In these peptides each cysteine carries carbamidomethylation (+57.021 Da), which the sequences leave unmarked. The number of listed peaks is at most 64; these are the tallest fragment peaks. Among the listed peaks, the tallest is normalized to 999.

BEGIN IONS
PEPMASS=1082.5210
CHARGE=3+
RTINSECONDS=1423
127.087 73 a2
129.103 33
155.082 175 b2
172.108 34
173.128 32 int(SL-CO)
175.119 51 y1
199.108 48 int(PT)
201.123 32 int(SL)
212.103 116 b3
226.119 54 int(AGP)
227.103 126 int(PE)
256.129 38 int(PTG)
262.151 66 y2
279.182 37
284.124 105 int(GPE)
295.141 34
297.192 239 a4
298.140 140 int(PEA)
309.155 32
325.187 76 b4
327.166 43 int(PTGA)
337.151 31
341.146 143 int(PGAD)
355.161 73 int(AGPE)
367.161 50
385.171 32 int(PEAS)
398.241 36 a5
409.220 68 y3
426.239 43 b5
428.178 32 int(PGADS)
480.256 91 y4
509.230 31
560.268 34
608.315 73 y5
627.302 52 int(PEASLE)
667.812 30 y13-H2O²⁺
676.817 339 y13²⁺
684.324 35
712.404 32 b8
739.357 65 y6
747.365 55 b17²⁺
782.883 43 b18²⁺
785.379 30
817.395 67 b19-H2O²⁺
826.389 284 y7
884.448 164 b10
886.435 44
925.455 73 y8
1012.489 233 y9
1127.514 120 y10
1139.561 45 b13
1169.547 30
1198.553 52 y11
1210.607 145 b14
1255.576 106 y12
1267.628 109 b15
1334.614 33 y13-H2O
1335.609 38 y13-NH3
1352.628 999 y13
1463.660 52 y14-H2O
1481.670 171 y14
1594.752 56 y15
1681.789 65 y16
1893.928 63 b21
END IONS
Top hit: GPGITGTKGDPTGAGPEASLEPGADSVSMQAFSR
Chance of being right: 99%
Modifications: none
Calculated monoisotopic mass: 3244.5306 Da
Precursor error: +3.2 ppm
Intensity explained: 92%
Bond coverage: 26 of 33
Measured neutral mass: 3244.541 Da
Stretches of unproven order: G1-P2, G6-K8, G9-D10, P11-G13, P16-E17

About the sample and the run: The sample comes from Homo sapiens. Recorded for this sample: strain: Panc-1; material: pancreatic ductal adenocarcinoma cells; treatment: pull-down with bait Flag-PAI-1; extract: anti-Flag immunoprecipitate. Proteolysis was carried out with trypsin. The fragmentation method was HCD, and the measurements were made on Q Exactive Plus.